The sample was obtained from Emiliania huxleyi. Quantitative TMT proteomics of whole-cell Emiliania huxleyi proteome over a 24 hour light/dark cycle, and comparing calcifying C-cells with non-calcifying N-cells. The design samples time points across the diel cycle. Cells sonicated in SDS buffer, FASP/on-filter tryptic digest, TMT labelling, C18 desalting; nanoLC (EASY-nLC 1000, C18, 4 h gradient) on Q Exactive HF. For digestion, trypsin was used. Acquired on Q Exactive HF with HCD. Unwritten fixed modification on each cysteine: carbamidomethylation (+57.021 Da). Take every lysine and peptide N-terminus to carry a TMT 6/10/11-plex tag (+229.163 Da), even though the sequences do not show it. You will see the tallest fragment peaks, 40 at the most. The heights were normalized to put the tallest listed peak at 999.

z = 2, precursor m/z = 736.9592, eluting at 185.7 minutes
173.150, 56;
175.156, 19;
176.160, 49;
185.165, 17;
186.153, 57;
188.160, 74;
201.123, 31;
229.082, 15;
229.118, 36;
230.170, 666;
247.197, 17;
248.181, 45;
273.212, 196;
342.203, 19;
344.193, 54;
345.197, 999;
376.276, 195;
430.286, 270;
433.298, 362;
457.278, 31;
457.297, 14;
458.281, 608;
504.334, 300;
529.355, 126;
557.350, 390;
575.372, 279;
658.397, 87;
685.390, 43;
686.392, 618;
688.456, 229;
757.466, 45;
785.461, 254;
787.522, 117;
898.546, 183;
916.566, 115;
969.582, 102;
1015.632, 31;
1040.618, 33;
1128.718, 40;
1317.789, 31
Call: DLVEVLAAGK
Est. probability: 99%
Modifications: only the fixed ones; Formula: C61[13C]8H119N13[15N]2O19; Calculated mass: 1471.9016 Da; Intensity explained: 90%; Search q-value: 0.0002; Order not fixed by the main ion series: none
Peak annotations:
* 345.197 = b(1)
* 230.170 = tag ion
* 686.392 = b(4)
* 458.281 = b(2)
* 557.350 = b(3)
* 433.298 = y(2)
* 504.334 = y(3)
* 575.372 = y(4)
* 430.286 = a(2)
* 785.461 = b(5)
* 688.456 = y(5)
* 376.276 = y(1)
* 898.546 = b(6)
* 529.355 = a(3)
* 787.522 = y(6)
* 916.566 = y(7)
* 969.582 = b(7)
* 658.397 = a(4)
* 757.466 = a(5)
* 1128.718 = y(9)
* 229.118 = int(VE)
* 1040.618 = b(8)
* 201.123 = int(VE-28)
* 1015.632 = y(8)
* 342.203 = int(LVE)